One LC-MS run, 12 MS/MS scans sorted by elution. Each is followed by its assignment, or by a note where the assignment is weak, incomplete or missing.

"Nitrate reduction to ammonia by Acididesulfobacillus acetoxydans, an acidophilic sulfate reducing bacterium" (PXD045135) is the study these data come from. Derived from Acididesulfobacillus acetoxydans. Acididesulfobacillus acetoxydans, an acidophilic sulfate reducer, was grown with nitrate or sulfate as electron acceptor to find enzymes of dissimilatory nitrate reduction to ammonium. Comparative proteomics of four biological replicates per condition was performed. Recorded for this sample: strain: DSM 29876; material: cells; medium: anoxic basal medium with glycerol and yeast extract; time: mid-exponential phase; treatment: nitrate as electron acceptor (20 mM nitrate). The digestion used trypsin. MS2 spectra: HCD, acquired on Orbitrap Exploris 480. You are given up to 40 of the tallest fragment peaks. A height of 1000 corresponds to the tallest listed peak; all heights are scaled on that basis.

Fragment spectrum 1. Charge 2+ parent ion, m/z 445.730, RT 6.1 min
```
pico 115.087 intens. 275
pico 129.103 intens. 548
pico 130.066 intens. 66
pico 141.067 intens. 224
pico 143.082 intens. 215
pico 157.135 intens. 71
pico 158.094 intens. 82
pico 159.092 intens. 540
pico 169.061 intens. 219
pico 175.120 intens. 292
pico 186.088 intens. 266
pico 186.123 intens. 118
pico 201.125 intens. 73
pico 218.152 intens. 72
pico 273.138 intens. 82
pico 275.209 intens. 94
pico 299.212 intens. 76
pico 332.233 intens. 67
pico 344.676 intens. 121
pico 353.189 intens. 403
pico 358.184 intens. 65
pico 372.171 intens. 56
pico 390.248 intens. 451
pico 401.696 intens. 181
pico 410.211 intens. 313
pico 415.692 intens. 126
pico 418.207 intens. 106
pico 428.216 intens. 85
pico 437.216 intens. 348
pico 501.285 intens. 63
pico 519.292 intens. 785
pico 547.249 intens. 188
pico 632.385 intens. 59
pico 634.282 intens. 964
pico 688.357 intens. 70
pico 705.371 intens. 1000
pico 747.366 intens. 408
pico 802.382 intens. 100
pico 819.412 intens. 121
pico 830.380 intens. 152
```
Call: ANWESKR
Certainty: 99%
PTMs: none | From protein: ATP-dependent Clp protease ATP-binding subunit signature (DEACI_0692, A0A8S0VVS2) | Species: Acididesulfobacillus acetoxydans
Peak assignments: y1 +R 175.12, y3 +SK 390.25, y4 +E 519.29, y5 +W 705.37, y5²⁺ 353.19, y6 +N 819.41, y6²⁺ 410.21, b2 +AN 186.09, b3 +W 372.17, y4-H2O 501.29, y5-NH3²⁺ 344.68, y6-NH3 802.38, y6-NH3²⁺ 401.70, b2-NH3 169.06, a2 158.09, precursor-NH3²⁺ 437.22, imm(W) 159.09

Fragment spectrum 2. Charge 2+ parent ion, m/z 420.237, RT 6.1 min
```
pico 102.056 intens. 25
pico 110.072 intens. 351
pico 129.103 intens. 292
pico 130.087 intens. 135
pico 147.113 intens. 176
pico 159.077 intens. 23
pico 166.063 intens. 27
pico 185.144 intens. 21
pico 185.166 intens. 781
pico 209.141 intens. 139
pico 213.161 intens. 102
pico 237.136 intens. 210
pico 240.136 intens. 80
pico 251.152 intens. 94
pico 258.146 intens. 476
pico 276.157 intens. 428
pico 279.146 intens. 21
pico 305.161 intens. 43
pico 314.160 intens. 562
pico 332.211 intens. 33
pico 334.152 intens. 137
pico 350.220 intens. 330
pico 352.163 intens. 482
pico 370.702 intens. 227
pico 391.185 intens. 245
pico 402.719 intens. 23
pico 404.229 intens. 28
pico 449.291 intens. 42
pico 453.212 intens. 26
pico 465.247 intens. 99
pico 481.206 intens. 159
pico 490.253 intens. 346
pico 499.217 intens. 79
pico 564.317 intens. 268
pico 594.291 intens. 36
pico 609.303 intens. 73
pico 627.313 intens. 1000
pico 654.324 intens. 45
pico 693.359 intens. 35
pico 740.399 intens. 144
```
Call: VIHVDEK
Certainty: 99%
PTMs: none | From protein: S1 domain profile (DEACI_0540, A0A8S0XAI8) | Species: Acididesulfobacillus acetoxydans
Peak assignments: y1 +K 147.11, y2 +E 276.16, y3 +D 391.19, y4 +V 490.25, y5 +H 627.31, y5²⁺ 314.16, y6 +I 740.40, y6²⁺ 370.70, b2 +VI 213.16, b3 +H 350.22, b4 +V 449.29, b5 +D 564.32, b6 +E 693.36, y1-H2O 129.10, y1-NH3 130.09, y2-H2O 258.15, y5-H2O 609.30, b3-H2O 332.21, a2 185.17, internal-HV-CO 209.14, internal-HV 237.14, internal-IH 251.15, internal-HVD 352.16, internal-IHVD 465.25, internal-HVDE 481.21, imm(E) 102.06, imm(H) 110.07

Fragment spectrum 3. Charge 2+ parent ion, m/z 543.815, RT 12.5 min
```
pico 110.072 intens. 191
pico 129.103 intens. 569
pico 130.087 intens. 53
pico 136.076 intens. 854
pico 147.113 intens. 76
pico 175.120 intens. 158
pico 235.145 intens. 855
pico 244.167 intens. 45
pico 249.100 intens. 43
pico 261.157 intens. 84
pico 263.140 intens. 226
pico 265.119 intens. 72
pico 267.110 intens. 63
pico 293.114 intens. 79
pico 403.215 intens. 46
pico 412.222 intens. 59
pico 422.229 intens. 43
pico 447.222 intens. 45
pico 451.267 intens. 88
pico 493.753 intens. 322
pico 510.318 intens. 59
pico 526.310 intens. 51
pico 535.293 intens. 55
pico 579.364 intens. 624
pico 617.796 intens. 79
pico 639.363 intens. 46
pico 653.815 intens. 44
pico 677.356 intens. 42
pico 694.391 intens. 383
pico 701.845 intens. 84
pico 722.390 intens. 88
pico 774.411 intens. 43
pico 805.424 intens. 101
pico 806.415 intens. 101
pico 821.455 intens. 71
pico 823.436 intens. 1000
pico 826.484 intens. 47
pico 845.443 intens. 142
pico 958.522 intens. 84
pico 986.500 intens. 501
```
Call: KLALDVADNK
Certainty: 90%
PTMs: none | From protein: Extracellular ligand-binding receptor (DEACI_0435, A0A8S0XAH4) | Species: Acididesulfobacillus acetoxydans
Peak assignments: y1 +K 147.11, y2 +N 261.16, y4 +AD 447.22, y7 +LDV 774.41, y8 +A 845.44, y9 +L 958.52, y1-H2O 129.10, y1-NH3 130.09
Likely also present: VYEDYRLK (2+, m/z 543.29): b2 263.14, y4 579.36, y5 694.39, y6 823.44, y7 986.50

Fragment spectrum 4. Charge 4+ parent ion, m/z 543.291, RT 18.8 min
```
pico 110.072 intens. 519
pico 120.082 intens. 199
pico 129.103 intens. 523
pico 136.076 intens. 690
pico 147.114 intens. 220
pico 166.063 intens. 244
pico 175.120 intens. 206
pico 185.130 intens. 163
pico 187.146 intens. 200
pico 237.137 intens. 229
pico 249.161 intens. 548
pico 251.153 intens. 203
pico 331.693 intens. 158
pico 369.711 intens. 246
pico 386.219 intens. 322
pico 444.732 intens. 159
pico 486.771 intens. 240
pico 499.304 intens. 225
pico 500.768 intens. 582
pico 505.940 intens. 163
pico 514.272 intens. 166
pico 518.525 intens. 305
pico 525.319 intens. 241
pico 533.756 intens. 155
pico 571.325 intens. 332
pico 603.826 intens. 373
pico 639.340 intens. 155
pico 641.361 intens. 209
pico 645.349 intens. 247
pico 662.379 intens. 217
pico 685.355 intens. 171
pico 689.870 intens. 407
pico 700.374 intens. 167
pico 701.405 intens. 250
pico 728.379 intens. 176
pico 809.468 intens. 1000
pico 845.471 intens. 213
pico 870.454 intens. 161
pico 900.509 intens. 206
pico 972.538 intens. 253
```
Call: VHTRFPPEPNGYLHIGHAK
Certainty: 90%
PTMs: none | From protein: Glutamine--tRNA ligase (glnS, A0A8S0VX68) | Species: Acididesulfobacillus acetoxydans
Peak assignments: y1 +K 147.11, y5 525.32, y6 +H 662.38, y6²⁺ 331.69, y11²⁺ 603.83, y17³⁺ 645.35, y18⁴⁺ +H 518.53, b2 +VH 237.14, b5 +TRF 641.36, b6²⁺ +P 369.71, y1-H2O 129.10, imm(H) 110.07, imm(F) 120.08, imm(Y) 136.08

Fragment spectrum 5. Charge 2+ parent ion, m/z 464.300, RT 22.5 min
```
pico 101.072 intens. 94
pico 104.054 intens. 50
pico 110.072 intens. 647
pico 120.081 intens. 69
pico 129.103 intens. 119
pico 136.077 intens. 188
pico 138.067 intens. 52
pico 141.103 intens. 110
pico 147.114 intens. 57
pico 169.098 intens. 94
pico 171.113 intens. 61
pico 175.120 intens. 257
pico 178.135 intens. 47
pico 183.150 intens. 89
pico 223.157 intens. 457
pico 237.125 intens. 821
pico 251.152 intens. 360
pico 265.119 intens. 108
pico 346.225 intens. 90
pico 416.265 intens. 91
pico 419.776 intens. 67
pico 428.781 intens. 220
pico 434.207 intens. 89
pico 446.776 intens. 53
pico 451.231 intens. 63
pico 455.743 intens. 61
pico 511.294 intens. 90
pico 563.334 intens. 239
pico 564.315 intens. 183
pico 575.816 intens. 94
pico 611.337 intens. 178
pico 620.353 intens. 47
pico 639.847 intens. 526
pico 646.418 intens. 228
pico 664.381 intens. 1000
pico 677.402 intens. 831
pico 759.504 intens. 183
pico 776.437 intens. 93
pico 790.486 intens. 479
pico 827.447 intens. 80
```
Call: APLTLLATK
Certainty: 90%
PTMs: none | From protein: Molybdopterin oxidoreductase Fe4S4 domain protein (DEACI_0349, A0A8S0WQ91) | Species: Acididesulfobacillus acetoxydans
Peak assignments: y1 +K 147.11, y6 646.42, y7 +L 759.50, y8²⁺ +P 428.78, b2 +AP 169.10, y1-H2O 129.10, y8-H2O²⁺ 419.78, a2 141.10
Likely also present: HLLIFER (2+, m/z 464.28): y1 175.12, b2 251.15, y3 451.23, y4 564.32, y5 677.40, y6 790.49

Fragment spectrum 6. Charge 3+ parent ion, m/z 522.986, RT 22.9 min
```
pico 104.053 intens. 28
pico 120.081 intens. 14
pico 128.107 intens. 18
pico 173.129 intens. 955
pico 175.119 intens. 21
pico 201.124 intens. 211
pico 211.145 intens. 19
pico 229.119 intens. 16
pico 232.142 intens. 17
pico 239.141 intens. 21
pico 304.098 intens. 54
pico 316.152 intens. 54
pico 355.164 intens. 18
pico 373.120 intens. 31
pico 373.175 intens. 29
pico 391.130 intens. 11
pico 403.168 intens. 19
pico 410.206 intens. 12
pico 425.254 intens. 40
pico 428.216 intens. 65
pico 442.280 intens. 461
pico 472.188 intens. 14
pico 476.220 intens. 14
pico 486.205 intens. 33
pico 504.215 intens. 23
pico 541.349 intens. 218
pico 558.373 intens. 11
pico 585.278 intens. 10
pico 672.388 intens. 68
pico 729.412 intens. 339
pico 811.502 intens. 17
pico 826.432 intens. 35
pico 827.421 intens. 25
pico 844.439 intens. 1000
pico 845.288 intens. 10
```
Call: SLRLEPEALALAKR
Certainty: 60%
Alternatives: another sequence or form [40%]
Peak assignments: y1 +R 175.12, y5 558.37, b2 +SL 201.12, y5-NH3 541.35, a2 173.13
Likely also present: SIDGMVPIGR (2+, m/z 522.78): y2 232.14, b3 316.15, b4 373.18, y4 442.28, b5 504.22, y6 672.39, y7 729.41, y8 844.44

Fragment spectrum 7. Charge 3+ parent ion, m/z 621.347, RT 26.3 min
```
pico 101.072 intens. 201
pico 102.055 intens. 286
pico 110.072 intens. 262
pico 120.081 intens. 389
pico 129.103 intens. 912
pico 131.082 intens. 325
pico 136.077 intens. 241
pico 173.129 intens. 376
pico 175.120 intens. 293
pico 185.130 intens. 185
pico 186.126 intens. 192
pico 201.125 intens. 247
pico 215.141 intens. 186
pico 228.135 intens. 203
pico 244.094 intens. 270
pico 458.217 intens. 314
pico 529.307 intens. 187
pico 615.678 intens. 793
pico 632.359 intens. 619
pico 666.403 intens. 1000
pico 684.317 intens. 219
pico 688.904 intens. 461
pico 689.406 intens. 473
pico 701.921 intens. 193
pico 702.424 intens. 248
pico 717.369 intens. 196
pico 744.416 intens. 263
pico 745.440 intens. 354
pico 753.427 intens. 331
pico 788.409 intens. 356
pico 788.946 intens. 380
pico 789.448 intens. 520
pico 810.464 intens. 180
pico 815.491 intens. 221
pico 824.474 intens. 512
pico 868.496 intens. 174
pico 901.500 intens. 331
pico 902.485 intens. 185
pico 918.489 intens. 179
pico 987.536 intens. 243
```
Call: ENLELGGFTLKDEKLR
Certainty: 90%
PTMs: none | From protein: ABC transporter (DEACI_1616, A0A8S0VWK1) | Species: Acididesulfobacillus acetoxydans
Peak assignments: y1 +R 175.12, y11²⁺ 632.36, y12²⁺ +L 688.90, y13²⁺ +E 753.43, b2 +EN 244.09, y13-H2O²⁺ 744.42, a1 102.06, internal-LGG 228.14, imm(F) 120.08, y12²⁺ isotope 689.41

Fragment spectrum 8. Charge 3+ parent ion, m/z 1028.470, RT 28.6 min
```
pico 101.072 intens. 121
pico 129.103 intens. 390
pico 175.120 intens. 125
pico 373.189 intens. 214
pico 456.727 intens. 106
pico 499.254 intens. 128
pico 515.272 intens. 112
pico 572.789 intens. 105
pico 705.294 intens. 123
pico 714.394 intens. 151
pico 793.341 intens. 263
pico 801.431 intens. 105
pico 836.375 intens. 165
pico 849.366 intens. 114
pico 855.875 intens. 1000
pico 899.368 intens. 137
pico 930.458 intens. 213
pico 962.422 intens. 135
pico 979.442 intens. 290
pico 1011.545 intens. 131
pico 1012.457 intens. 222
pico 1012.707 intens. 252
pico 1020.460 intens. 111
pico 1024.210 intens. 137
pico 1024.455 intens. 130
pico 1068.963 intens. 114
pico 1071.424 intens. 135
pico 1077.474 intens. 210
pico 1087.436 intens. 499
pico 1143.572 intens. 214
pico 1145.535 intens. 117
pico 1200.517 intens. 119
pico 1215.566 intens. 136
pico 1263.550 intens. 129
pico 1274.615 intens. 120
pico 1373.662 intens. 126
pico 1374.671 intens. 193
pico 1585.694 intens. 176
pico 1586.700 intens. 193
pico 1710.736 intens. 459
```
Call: GTVKNDVSEVNMVPGWGLEGDGHGGDWDR
Certainty: 90%
PTMs: none | From protein: MOSC domain (DEACI_2397, A0A8S0W8C3) | Species: Acididesulfobacillus acetoxydans
Peak assignments: y1 +R 175.12, y6 705.29, y8 +GH 899.37, y10 +GD 1071.42, y16 1710.74, y16²⁺ 855.88, y20²⁺ 1077.47, b9 930.46, b10²⁺ +V 515.27, b11 +N 1143.57, b12 +M 1274.62, b13 +V 1373.66, y18-NH3²⁺ 962.42, y20-NH3²⁺ 1068.96, b9-H2O²⁺ 456.73, b13 isotope 1374.67

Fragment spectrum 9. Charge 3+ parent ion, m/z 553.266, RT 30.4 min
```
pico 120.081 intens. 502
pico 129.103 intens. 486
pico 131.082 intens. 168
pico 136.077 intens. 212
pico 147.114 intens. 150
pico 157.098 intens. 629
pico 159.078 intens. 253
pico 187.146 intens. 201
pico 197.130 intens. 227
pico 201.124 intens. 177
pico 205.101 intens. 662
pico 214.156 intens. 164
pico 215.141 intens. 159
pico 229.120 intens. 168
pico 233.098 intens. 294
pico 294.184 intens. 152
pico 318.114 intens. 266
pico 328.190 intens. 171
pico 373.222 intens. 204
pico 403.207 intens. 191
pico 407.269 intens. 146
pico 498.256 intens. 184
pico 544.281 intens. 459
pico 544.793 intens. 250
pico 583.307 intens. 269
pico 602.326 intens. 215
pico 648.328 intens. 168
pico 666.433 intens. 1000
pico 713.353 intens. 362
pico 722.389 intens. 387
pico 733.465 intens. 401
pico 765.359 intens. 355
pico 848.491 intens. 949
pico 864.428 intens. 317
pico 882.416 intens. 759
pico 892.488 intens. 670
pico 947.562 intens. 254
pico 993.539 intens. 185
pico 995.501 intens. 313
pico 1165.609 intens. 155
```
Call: TMMEGLIGFDREMK
Certainty: 90%
PTMs: none | From protein: Glutathione-binding protein GsiB (DEACI_1382, A0A8S0WN53) | Species: Acididesulfobacillus acetoxydans
Peak assignments: y1 +K 147.11, y7 882.42, y8 +I 995.50, y8²⁺ 498.26, y10 +GL 1165.61, y10²⁺ 583.31, y12²⁺ +ME 713.35, b2 +TM 233.10, y1-H2O 129.10, a2 205.10, internal-MEG 318.11, imm(F) 120.08
Likely also present: ASVDGGLVLFK (2+, m/z 553.32): b2 159.08, y2 294.18, y3 407.27, y7 733.47, y8 848.49, y9 947.56

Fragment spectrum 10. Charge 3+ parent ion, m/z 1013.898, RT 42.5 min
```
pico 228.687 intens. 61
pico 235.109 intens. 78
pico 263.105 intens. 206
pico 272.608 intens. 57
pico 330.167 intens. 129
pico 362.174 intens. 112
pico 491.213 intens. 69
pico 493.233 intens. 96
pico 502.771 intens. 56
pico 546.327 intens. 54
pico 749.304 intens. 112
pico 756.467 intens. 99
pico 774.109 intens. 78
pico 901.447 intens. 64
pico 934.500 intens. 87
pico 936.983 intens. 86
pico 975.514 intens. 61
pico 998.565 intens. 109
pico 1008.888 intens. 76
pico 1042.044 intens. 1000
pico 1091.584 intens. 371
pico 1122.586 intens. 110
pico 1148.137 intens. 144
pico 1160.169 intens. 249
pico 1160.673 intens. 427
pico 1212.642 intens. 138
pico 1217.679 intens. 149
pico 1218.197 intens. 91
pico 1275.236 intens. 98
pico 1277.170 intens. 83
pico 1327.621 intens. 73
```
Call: TDIYLDPLIKPLGVNHKFGAEVLETTR
Certainty: 90%
PTMs: none | From protein: Pterin binding enzyme (DEACI_0769, A0A8S0Y358) | Species: Acididesulfobacillus acetoxydans
Peak assignments: y9 975.51, y10 +F 1122.59, y17²⁺ 934.50, y18²⁺ +K 998.57, y21²⁺ +PLI 1160.17, y22²⁺ +D 1217.68, b3 +TDI 330.17, b4 +Y 493.23, y21²⁺ isotope 1160.67

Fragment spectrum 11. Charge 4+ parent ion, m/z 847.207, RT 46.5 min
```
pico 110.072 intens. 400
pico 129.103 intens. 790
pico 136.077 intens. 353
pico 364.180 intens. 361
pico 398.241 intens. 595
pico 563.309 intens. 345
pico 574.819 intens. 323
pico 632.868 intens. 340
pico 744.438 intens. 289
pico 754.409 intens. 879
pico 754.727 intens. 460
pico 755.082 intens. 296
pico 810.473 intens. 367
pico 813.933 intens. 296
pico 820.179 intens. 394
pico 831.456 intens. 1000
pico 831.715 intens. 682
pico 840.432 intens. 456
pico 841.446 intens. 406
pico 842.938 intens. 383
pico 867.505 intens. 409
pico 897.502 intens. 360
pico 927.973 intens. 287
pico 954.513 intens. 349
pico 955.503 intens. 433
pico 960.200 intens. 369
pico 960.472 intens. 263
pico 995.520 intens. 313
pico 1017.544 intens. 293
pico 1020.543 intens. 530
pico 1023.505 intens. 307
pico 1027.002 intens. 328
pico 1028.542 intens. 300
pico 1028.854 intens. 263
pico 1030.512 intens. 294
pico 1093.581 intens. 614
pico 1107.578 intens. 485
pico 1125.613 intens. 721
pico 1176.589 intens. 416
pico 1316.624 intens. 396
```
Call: GRPKPVFDLDPTHALELIADM[+15.9949]DKGLEIPGPK
Certainty: 60%
Alternatives: another sequence or form [40%]
Peak assignments: y4 398.24, y8 810.47, y21³⁺ 754.41, b8 897.50, b10 +LD 1125.61, b10²⁺ 563.31, b20²⁺ 1093.58, y1-H2O 129.10, y18-H2O²⁺ 954.51, b10-H2O 1107.58, b15-H2O²⁺ 813.93, precursor-NH3⁴⁺ 842.94, imm(H) 110.07

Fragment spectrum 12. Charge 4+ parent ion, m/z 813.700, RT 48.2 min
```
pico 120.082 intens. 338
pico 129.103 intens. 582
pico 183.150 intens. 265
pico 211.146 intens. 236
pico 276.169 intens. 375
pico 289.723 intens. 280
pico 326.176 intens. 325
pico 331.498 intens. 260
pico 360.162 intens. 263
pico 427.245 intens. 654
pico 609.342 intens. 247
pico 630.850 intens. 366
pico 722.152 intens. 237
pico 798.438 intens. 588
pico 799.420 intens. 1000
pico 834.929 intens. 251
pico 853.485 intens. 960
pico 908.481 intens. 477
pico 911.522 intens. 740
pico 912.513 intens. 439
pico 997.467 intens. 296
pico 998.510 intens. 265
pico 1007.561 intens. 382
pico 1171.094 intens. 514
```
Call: KADDVIGVIPIDSIFAPIYKVNYTVEDTR
Certainty: 90%
PTMs: none | From protein: DNA-directed RNA polymerase subunit alpha (rpoA, A0A8S0W1Z5) | Species: Acididesulfobacillus acetoxydans
Peak assignments: y2 +TR 276.17, y8 997.47, y13²⁺ 799.42, y14²⁺ +A 834.93, y15²⁺ +F 908.48, y20²⁺ 1171.09, b8 798.44, b9 +I 911.52, internal-IP-CO 183.15, internal-IP 211.15, imm(F) 120.08